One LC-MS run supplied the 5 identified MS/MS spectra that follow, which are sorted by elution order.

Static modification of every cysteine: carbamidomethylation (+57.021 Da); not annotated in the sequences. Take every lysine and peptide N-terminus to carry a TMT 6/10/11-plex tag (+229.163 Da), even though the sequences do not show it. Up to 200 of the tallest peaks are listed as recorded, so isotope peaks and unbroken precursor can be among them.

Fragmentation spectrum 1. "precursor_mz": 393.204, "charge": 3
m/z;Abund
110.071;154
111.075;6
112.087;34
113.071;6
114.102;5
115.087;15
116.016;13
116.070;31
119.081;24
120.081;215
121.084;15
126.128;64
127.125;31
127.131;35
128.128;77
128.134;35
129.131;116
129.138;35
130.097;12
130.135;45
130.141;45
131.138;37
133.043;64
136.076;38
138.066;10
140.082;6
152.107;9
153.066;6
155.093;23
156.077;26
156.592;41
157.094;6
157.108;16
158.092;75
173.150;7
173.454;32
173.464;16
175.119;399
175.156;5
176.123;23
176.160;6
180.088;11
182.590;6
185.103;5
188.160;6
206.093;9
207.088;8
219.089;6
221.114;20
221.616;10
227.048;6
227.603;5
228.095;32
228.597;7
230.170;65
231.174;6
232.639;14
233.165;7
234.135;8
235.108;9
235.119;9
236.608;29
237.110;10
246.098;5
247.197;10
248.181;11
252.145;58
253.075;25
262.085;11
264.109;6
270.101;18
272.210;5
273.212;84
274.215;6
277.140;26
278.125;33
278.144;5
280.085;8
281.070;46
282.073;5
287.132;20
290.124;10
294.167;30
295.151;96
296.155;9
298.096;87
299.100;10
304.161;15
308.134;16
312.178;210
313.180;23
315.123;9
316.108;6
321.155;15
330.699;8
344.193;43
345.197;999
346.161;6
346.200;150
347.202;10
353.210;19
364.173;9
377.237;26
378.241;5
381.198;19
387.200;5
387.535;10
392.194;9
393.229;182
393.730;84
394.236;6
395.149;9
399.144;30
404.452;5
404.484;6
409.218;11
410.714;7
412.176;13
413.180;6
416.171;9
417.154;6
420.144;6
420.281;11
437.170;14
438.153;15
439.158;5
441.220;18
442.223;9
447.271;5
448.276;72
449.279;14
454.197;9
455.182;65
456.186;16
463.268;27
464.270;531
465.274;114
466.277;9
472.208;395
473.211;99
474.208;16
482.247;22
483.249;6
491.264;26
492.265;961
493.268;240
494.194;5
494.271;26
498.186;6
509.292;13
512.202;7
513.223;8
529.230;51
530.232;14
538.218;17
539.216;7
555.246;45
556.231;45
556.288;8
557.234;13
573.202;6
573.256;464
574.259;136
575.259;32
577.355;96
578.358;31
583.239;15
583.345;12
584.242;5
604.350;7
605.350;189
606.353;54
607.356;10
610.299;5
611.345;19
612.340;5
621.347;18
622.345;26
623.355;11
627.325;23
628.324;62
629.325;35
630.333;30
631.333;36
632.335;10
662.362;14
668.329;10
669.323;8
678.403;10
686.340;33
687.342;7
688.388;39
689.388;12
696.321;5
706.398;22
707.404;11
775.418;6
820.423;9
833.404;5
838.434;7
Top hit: DFLTCHR
Confidence: 99%
Matched intensity: 78%
Bond coverage: 6 of 6
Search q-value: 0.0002
Protein's organism: Homo sapiens
Measured neutral mass: 1176.590 Da
Identified fragments: 110.071 = immonium H | 111.075 = immonium H isotope | 112.087 = immonium R-NH3 | 120.081 = immonium F | 121.084 = immonium F isotope | 126.128 = reporter | 127.125 = reporter | 127.131 = reporter | 128.128 = reporter | 128.134 = reporter | 129.131 = reporter | 129.138 = reporter | 130.135 = reporter | 130.141 = reporter | 131.138 = reporter | 133.043 = immonium C(cam) | 156.592 = y2++ | 157.094 = y2++ isotope | 157.108 = y1-H2O+ | 158.092 = y1-NH3+ | 175.119 = y1+ | 176.123 = y1+ isotope | 228.095 = y3-NH3++ | 228.597 = y3-NH3++ isotope | 230.170 = tag ion | 231.174 = tag ion isotope | 236.608 = y3++ | 237.110 = y3++ isotope | 262.085 = int(TC) | 270.101 = int(CH-CO) | 278.125 = y4-H2O++ | 287.132 = y4++ | 294.167 = y2-H2O+ | 295.151 = y2-NH3+ | 296.155 = y2-NH3+ isotope | 298.096 = int(CH) | 299.100 = int(CH) isotope | 312.178 = y2+ | 313.180 = y2+ isotope | 345.197 = b1+ | 346.200 = b1+ isotope | 347.202 = b1+ 2nd isotope | 387.200 = precursor-H2O+++ | 399.144 = int(TCH) | 454.197 = y3-H2O+ | 455.182 = y3-NH3+ | 456.186 = y3-NH3+ isotope | 464.270 = a2+ | 465.274 = a2+ isotope | 466.277 = a2+ 2nd isotope | 472.208 = y3+ | 473.211 = y3+ isotope | 492.265 = b2+ | 493.268 = b2+ isotope | 494.271 = b2+ 2nd isotope | 555.246 = y4-H2O+ | 556.231 = y4-NH3+ | 557.234 = y4-NH3+ isotope | 573.256 = y4+ | 574.259 = y4+ isotope | 575.259 = y4+ 2nd isotope | 577.355 = a3+ | 578.358 = a3+ isotope | 605.350 = b3+ | 606.353 = b3+ isotope | 607.356 = b3+ 2nd isotope | 668.329 = y5-H2O+ | 678.403 = a4+ | 686.340 = y5+ | 687.342 = y5+ isotope | 688.388 = b4-H2O+ | 689.388 = b4-H2O+ isotope | 706.398 = b4+ | 707.404 = b4+ isotope | 833.404 = y6+

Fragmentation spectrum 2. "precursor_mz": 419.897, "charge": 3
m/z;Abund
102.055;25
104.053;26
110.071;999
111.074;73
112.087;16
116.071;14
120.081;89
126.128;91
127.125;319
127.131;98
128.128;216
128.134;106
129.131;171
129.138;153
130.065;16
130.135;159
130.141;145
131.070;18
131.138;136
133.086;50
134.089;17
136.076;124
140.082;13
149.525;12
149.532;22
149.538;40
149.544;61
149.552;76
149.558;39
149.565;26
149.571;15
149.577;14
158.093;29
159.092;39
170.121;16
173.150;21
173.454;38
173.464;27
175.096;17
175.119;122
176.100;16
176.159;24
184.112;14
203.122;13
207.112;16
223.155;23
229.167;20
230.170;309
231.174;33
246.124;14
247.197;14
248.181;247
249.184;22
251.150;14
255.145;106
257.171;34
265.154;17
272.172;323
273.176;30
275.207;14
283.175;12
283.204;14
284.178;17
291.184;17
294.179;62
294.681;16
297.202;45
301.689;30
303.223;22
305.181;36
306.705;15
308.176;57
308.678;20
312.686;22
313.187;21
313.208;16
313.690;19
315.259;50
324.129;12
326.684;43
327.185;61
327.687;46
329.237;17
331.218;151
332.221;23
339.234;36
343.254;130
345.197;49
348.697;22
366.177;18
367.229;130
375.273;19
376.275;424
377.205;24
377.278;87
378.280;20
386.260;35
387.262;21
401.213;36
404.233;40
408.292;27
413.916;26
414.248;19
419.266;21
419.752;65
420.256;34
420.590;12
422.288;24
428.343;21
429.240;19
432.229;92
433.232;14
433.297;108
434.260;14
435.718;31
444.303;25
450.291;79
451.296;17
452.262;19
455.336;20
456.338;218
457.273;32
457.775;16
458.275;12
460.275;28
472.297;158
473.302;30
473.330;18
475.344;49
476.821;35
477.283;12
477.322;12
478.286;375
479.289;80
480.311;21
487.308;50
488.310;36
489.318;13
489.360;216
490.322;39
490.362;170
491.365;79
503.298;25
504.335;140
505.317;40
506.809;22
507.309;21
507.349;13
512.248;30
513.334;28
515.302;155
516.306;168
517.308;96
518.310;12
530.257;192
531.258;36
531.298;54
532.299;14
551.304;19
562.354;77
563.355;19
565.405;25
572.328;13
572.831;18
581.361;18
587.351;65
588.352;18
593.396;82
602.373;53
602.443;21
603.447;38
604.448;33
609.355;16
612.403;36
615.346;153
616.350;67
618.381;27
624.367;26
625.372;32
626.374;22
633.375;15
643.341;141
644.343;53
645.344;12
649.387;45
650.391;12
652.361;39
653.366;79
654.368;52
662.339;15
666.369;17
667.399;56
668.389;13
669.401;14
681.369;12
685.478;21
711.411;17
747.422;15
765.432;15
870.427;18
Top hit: TFHIEEPR
Confidence: 99%
Matched intensity: 46%
Bond coverage: 7 of 7
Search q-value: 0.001
Protein's organism: Homo sapiens
Measured neutral mass: 1256.669 Da
Identified fragments: 102.055 = immonium E | 110.071 = immonium H | 111.074 = immonium H isotope | 112.087 = immonium R-NH3 | 120.081 = immonium F | 126.128 = reporter | 127.125 = reporter | 127.131 = reporter | 128.128 = reporter | 128.134 = reporter | 129.131 = reporter | 129.138 = reporter | 130.135 = reporter | 130.141 = reporter | 131.138 = reporter | 158.093 = y1-NH3+ | 175.119 = y1+ | 230.170 = tag ion | 231.174 = tag ion isotope | 255.145 = y2-NH3+ | 272.172 = y2+ | 273.176 = y2+ isotope | 303.223 = a1+ | 308.176 = b3++ | 308.678 = b3++ isotope | 331.218 = b1+ | 332.221 = b1+ isotope | 401.213 = y3+ | 429.240 = b5++ | 450.291 = a2+ | 451.296 = a2+ isotope | 460.275 = b2-H2O+ | 478.286 = b2+ | 479.289 = b2+ isotope | 512.248 = y4-H2O+ | 530.257 = y4+ | 531.258 = y4+ isotope | 587.351 = a3+ | 588.352 = a3+ isotope | 615.346 = b3+ | 616.350 = b3+ isotope | 643.341 = y5+ | 644.343 = y5+ isotope | 645.344 = y5+ 2nd isotope

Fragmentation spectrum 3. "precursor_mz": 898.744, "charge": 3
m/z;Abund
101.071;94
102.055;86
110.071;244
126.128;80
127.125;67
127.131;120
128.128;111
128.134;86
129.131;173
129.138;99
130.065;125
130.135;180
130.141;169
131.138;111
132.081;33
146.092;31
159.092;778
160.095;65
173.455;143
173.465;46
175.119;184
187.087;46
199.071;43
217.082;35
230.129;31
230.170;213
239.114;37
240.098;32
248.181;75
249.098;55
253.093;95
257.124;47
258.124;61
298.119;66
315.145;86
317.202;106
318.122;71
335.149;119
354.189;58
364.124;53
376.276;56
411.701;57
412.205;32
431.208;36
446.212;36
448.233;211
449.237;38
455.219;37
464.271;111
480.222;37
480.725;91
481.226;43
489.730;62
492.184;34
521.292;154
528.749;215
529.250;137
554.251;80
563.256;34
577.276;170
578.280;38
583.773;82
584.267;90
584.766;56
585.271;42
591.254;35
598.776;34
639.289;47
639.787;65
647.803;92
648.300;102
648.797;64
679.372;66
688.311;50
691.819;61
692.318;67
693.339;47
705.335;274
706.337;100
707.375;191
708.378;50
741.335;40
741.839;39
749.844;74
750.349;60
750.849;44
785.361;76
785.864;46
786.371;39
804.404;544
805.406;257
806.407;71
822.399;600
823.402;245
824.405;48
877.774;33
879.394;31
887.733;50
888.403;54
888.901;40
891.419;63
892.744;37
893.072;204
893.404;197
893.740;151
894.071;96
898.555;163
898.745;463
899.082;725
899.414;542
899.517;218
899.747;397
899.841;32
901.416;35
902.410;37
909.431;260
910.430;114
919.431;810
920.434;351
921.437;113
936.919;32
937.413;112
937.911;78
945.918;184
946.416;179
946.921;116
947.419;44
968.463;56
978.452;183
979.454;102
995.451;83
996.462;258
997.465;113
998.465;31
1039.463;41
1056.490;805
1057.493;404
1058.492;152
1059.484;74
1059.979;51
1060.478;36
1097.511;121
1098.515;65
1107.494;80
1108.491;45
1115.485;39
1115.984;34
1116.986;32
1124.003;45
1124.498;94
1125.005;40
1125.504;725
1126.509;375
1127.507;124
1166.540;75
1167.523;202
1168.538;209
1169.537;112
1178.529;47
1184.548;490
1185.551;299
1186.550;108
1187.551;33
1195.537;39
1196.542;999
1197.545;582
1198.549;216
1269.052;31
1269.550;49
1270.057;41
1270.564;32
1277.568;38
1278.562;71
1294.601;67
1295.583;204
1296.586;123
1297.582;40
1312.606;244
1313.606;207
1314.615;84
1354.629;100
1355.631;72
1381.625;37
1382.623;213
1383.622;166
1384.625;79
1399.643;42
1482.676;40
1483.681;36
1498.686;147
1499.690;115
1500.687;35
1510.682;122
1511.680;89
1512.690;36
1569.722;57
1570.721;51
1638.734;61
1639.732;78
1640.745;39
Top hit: SFGWDSSEAWQQHDVQELCR
Confidence: 99%
Matched intensity: 87%
Bond coverage: 19 of 19
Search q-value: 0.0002
Protein's organism: Homo sapiens
Measured neutral mass: 2693.210 Da
Identified fragments: 101.071 = immonium Q | 102.055 = immonium E | 110.071 = immonium H | 126.128 = reporter | 127.125 = reporter | 127.131 = reporter | 128.128 = reporter | 128.134 = reporter | 129.131 = reporter | 129.138 = reporter | 130.135 = reporter | 130.141 = reporter | 131.138 = reporter | 159.092 = immonium W | 160.095 = immonium W isotope | 175.119 = y1+ | 199.071 = int(SE-H2O) | 217.082 = int(SE) | 230.129 = int(AW-CO) | 230.170 = tag ion | 253.093 = int(HD) | 257.124 = int(QQ) | 258.124 = int(AW) | 315.145 = int(WQ) | 317.202 = b1+ | 318.122 = y2-NH3+ | 335.149 = y2+ | 431.208 = y3-NH3+ | 448.233 = y3+ | 449.237 = y3+ isotope | 464.271 = b2+ | 480.222 = int(QHDV) | 521.292 = b3+ | 528.749 = y8++ | 529.250 = y8++ isotope | 577.276 = y4+ | 578.280 = y4+ isotope | 583.773 = y9-H2O++ | 584.267 = y9-NH3++ | 584.766 = y9-NH3++ isotope | 585.271 = y9-NH3++ 2nd isotope | 647.803 = y10-H2O++ | 648.300 = y10-NH3++ | 648.797 = y10-NH3++ isotope | 679.372 = a4+ | 688.311 = y5-NH3+ | 705.335 = y5+ | 706.337 = y5+ isotope | 707.375 = b4+ | 708.378 = b4+ isotope | 741.335 = y11-NH3++ | 741.839 = y11-NH3++ isotope | 749.844 = y11++ | 750.349 = y11++ isotope | 750.849 = y11++ 2nd isotope | 785.361 = y12++ | 785.864 = y12++ isotope | 786.371 = y12++ 2nd isotope | 804.404 = y6+ | 805.406 = y6+ isotope | 806.407 = y6+ 2nd isotope | 822.399 = b5+ | 823.402 = b5+ isotope | 824.405 = b5+ 2nd isotope | 879.394 = b13-H2O++ | 888.403 = b13++ | 888.901 = b13++ isotope | 891.419 = b6-H2O+ | 892.744 = precursor-H2O+++ | 893.072 = precursor-NH3+++ | 893.404 = precursor-NH3+++ isotope | 893.740 = precursor-NH3+++ 2nd isotope | 894.071 = precursor-NH3+++ 3rd isotope | 898.745 = precursor+++ | 899.082 = precursor+++ isotope | 899.414 = precursor+++ 2nd isotope | 899.747 = precursor+++ 3rd isotope | 901.416 = y7-H2O+ | 902.410 = y7-NH3+ | 909.431 = b6+ | 910.430 = b6+ isotope | 919.431 = y7+ | 920.434 = y7+ isotope | 921.437 = y7+ 2nd isotope | 936.919 = y15++ | 945.918 = b14++ | 946.416 = b14++ isotope | 946.921 = b14++ 2nd isotope | 947.419 = b14++ 3rd isotope | 968.463 = a7+ | 978.452 = b7-H2O+ | 979.454 = b7-H2O+ isotope | 995.451 = b15++ | 996.462 = b7+ | 997.465 = b7+ isotope | 998.465 = b7+ 2nd isotope | 1039.463 = y8-NH3+ | 1056.490 = y8+ | 1057.493 = y8+ isotope | 1058.492 = y8+ 2nd isotope | 1097.511 = a8+ | 1098.515 = a8+ isotope | 1107.494 = b8-H2O+ | 1108.491 = b8-H2O+ isotope | 1115.485 = b17-NH3++ | 1115.984 = b17-NH3++ isotope | 1124.003 = b17++ | 1124.498 = b17++ isotope | 1125.005 = b17++ 2nd isotope | 1125.504 = b8+ | 1126.509 = b8+ isotope | 1127.507 = b8+ 2nd isotope | 1166.540 = y9-H2O+ | 1167.523 = y9-NH3+ | 1178.529 = b9-H2O+ | 1184.548 = y9+ | 1185.551 = y9+ isotope | 1186.550 = y9+ 2nd isotope | 1187.551 = y9+ 3rd isotope | 1196.542 = b9+ | 1197.545 = b9+ isotope | 1198.549 = b9+ 2nd isotope | 1294.601 = y10-H2O+ | 1295.583 = y10-NH3+ | 1296.586 = y10-NH3+ isotope | 1297.582 = y10-NH3+ 2nd isotope | 1312.606 = y10+ | 1313.606 = y10+ isotope | 1314.615 = y10+ 2nd isotope | 1354.629 = a10+ | 1355.631 = a10+ isotope | 1382.623 = b10+ | 1383.622 = b10+ isotope | 1384.625 = b10+ 2nd isotope | 1482.676 = a11+ | 1483.681 = a11+ isotope | 1498.686 = y11+ | 1499.690 = y11+ isotope | 1500.687 = y11+ 2nd isotope | 1510.682 = b11+ | 1511.680 = b11+ isotope | 1512.690 = b11+ 2nd isotope | 1569.722 = y12+ | 1570.721 = y12+ isotope | 1638.734 = b12+ | 1639.732 = b12+ isotope | 1640.745 = b12+ 2nd isotope

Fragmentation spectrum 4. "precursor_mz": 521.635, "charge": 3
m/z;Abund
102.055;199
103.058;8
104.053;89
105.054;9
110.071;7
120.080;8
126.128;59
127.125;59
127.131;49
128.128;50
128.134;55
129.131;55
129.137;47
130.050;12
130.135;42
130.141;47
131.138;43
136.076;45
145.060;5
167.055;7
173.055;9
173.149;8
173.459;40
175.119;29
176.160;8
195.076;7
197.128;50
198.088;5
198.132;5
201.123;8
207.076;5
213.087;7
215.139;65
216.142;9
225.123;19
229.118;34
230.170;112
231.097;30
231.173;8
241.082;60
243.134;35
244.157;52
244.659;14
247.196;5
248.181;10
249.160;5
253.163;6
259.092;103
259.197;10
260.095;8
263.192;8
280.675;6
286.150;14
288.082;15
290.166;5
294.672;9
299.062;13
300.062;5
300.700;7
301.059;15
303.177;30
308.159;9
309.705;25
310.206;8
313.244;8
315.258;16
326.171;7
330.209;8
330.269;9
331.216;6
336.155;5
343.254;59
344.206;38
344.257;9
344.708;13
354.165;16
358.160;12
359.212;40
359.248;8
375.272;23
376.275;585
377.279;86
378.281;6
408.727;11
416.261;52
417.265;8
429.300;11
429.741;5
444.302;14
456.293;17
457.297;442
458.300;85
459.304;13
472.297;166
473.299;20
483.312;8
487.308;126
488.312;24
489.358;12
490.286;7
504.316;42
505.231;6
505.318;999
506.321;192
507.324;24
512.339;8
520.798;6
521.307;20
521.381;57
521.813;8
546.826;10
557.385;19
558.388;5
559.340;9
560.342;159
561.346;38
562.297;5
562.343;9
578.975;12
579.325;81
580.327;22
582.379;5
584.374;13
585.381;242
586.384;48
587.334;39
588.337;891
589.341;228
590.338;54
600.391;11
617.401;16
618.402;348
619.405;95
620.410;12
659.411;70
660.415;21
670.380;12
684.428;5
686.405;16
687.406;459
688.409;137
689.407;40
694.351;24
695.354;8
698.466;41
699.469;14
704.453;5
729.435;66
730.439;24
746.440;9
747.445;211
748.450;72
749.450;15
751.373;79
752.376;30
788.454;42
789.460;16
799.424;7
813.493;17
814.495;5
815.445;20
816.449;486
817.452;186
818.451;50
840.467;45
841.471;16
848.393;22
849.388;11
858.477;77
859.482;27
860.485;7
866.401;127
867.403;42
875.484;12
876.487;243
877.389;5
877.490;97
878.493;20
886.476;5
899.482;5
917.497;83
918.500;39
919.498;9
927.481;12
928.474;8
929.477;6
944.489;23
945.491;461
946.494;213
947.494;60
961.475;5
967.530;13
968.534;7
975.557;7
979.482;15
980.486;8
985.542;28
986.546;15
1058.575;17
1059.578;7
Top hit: INMVEELEK
Confidence: 99%
Matched intensity: 80%
Bond coverage: 8 of 8
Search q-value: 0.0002
Protein's organism: Homo sapiens
Measured neutral mass: 1561.883 Da
Identified fragments: 102.055 = immonium E | 103.058 = immonium E isotope | 104.053 = immonium M | 126.128 = reporter | 127.125 = reporter | 127.131 = reporter | 128.128 = reporter | 128.134 = reporter | 129.131 = reporter | 129.137 = reporter | 130.135 = reporter | 130.141 = reporter | 131.138 = reporter | 201.123 = int(VE-CO) | 215.139 = int(EL-CO) | 216.142 = int(EL-CO) isotope | 225.123 = int(EL-H2O) | 229.118 = int(VE) | 230.170 = tag ion | 231.097 = int(EE-CO) | 231.173 = tag ion isotope | 241.082 = int(EE-H2O) | 243.134 = int(EL) | 244.157 = y2-H2O++ | 244.659 = y2-H2O++ isotope | 253.163 = y2++ | 259.092 = int(EE) | 260.095 = int(EE) isotope | 300.700 = y3-H2O++ | 309.705 = y3++ | 310.206 = y3++ isotope | 315.258 = a1+ | 343.254 = b1+ | 344.257 = b1+ isotope | 358.160 = int(VEE) | 359.248 = y1-NH3+ | 376.275 = y1+ | 377.279 = y1+ isotope | 378.281 = y1+ 2nd isotope | 429.300 = a2+ | 429.741 = y5-H2O++ | 457.297 = b2+ | 458.300 = b2+ isotope | 459.304 = b2+ 2nd isotope | 487.308 = y2-H2O+ | 488.312 = y2-H2O+ isotope | 505.318 = y2+ | 506.321 = y2+ isotope | 507.324 = y2+ 2nd isotope | 560.342 = a3+ | 561.346 = a3+ isotope | 588.337 = b3+ | 589.341 = b3+ isotope | 600.391 = y3-H2O+ | 618.402 = y3+ | 619.405 = y3+ isotope | 620.410 = y3+ 2nd isotope | 659.411 = a4+ | 660.415 = a4+ isotope | 670.380 = b4-NH3+ | 687.406 = b4+ | 688.409 = b4+ isotope | 689.407 = b4+ 2nd isotope | 729.435 = y4-H2O+ | 730.439 = y4-H2O+ isotope | 747.445 = y4+ | 748.450 = y4+ isotope | 749.450 = y4+ 2nd isotope | 788.454 = a5+ | 789.460 = a5+ isotope | 799.424 = b5-NH3+ | 816.449 = b5+ | 817.452 = b5+ isotope | 818.451 = b5+ 2nd isotope | 858.477 = y5-H2O+ | 859.482 = y5-H2O+ isotope | 860.485 = y5-H2O+ 2nd isotope | 876.487 = y5+ | 877.490 = y5+ isotope | 878.493 = y5+ 2nd isotope | 917.497 = a6+ | 918.500 = a6+ isotope | 919.498 = a6+ 2nd isotope | 927.481 = b6-H2O+ | 945.491 = b6+ | 946.494 = b6+ isotope | 947.494 = b6+ 2nd isotope | 975.557 = y6+ | 1058.575 = b7+ | 1059.578 = b7+ isotope

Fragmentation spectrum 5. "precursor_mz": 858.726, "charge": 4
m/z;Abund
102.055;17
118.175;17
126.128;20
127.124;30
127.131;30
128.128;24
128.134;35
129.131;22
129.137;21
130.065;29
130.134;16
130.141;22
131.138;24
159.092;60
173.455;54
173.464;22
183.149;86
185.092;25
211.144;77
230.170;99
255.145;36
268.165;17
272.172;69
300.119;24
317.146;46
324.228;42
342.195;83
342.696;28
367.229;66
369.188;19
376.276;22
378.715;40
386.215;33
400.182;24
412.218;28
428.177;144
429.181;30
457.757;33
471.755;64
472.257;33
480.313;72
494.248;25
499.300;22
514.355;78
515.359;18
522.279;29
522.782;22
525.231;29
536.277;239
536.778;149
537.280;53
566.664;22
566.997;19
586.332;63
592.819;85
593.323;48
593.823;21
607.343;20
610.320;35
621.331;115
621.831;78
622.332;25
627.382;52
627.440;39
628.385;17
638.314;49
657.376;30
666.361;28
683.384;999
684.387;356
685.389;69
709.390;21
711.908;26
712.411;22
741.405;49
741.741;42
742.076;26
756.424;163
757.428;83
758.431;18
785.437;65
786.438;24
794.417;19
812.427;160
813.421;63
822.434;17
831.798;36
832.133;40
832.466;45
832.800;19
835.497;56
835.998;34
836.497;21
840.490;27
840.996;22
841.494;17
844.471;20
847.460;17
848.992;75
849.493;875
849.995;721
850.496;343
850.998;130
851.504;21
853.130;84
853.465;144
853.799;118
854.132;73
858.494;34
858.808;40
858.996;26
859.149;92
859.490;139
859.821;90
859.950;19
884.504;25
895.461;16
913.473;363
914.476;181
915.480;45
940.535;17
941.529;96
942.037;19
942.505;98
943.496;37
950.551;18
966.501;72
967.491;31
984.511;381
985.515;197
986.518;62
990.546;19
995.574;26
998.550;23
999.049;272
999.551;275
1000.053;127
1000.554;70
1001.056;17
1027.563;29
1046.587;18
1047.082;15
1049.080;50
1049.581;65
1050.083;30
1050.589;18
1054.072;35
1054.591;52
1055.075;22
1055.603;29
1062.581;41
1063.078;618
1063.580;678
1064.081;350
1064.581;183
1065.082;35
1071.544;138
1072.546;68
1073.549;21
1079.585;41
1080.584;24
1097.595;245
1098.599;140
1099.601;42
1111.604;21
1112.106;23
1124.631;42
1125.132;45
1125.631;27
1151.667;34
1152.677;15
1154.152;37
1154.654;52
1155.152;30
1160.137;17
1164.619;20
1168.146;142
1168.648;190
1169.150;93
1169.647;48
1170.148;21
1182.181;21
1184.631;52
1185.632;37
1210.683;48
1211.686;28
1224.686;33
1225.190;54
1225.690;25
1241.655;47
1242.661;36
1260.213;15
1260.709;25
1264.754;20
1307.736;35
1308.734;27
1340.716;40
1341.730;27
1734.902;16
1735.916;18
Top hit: HLFEWELGVKPSDQPLLATEPSLNPR
Confidence: 99%
Matched intensity: 82%
Bond coverage: 23 of 25
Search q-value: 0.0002
Protein's organism: Homo sapiens
Measured neutral mass: 3430.875 Da
Identified fragments: 102.055 = immonium E | 126.128 = reporter | 127.124 = reporter | 127.131 = reporter | 128.128 = reporter | 128.134 = reporter | 129.131 = reporter | 129.137 = reporter | 130.134 = reporter | 130.141 = reporter | 131.138 = reporter | 159.092 = immonium W | 183.149 = int(PL-CO) | 185.092 = int(PS) | 211.144 = int(PL) | 230.170 = tag ion | 255.145 = y2-NH3+ | 272.172 = y2+ | 300.119 = int(PSD) | 324.228 = int(PLL) | 342.195 = y6++ | 342.696 = y6++ isotope | 367.229 = b1+ | 369.188 = y3-NH3+ | 378.715 = b4++ | 386.215 = y3+ | 412.218 = int(PSLN) | 428.177 = int(PSDQ) | 429.181 = int(PSDQ) isotope | 471.755 = b5++ | 472.257 = b5++ isotope | 480.313 = b2+ | 499.300 = y4+ | 514.355 = int(GVK) | 515.359 = int(GVK) isotope | 525.231 = int(PSDQP) | 536.277 = b6++ | 536.778 = b6++ isotope | 537.280 = b6++ 2nd isotope | 566.664 = b10+++ | 566.997 = b10+++ isotope | 586.332 = y5+ | 592.819 = b7++ | 593.323 = b7++ isotope | 593.823 = b7++ 2nd isotope | 621.331 = b8++ | 621.831 = b8++ isotope | 622.332 = b8++ 2nd isotope | 627.382 = b3+ | 627.440 = int(LGVK) | 628.385 = b3+ isotope | 638.314 = int(PSDQPL) | 657.376 = int(KPSD) | 683.384 = y6+ | 684.387 = y6+ isotope | 685.389 = y6+ 2nd isotope | 709.390 = y13-H2O++ | 741.405 = b15+++ | 741.741 = b15+++ isotope | 742.076 = b15+++ 2nd isotope | 756.424 = b4+ | 757.428 = b4+ isotope | 758.431 = b4+ 2nd isotope | 794.417 = y7-H2O+ | 812.427 = y7+ | 849.493 = b10++ | 849.995 = b10++ isotope | 850.496 = b10++ 2nd isotope | 850.998 = b10++ 3rd isotope | 895.461 = y8-H2O+ | 913.473 = y8+ | 914.476 = y8+ isotope | 915.480 = y8+ 2nd isotope | 941.529 = b12++ | 942.037 = b12++ isotope | 942.505 = b5+ | 966.501 = y9-H2O+ | 967.491 = y9-NH3+ | 984.511 = y9+ | 985.515 = y9+ isotope | 986.518 = y9+ 2nd isotope | 999.049 = b13++ | 999.551 = b13++ isotope | 1000.053 = b13++ 2nd isotope | 1000.554 = b13++ 3rd isotope | 1046.587 = y17++ | 1047.082 = y17++ isotope | 1054.072 = b14-H2O++ | 1063.078 = b14++ | 1063.580 = b14++ isotope | 1064.081 = b14++ 2nd isotope | 1064.581 = b14++ 3rd isotope | 1071.544 = b6+ | 1072.546 = b6+ isotope | 1073.549 = b6+ 2nd isotope | 1079.585 = y10-H2O+ | 1080.584 = y10-H2O+ isotope | 1097.595 = y10+ | 1098.599 = y10+ isotope | 1099.601 = y10+ 2nd isotope | 1111.604 = b15++ | 1112.106 = b15++ isotope | 1124.631 = y19++ | 1125.132 = y19++ isotope | 1125.631 = y19++ 2nd isotope | 1168.146 = b16++ | 1168.648 = b16++ isotope | 1169.150 = b16++ 2nd isotope | 1169.647 = b16++ 3rd isotope | 1184.631 = b7+ | 1185.632 = b7+ isotope | 1210.683 = y11+ | 1211.686 = y11+ isotope | 1224.686 = b17++ | 1225.190 = b17++ isotope | 1225.690 = b17++ 2nd isotope | 1241.655 = b8+ | 1242.661 = b8+ isotope | 1260.213 = b18++ | 1260.709 = b18++ isotope | 1307.736 = y12+ | 1308.734 = y12+ isotope | 1340.716 = b9+ | 1341.730 = b9+ isotope | 1734.902 = y16+ | 1735.916 = y16+ isotope

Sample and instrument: This sample is of Homo sapiens origin. The proteins had been digested by trypsin. The mass spectrometer used was Orbitrap Fusion, with HCD as the fragmentation method.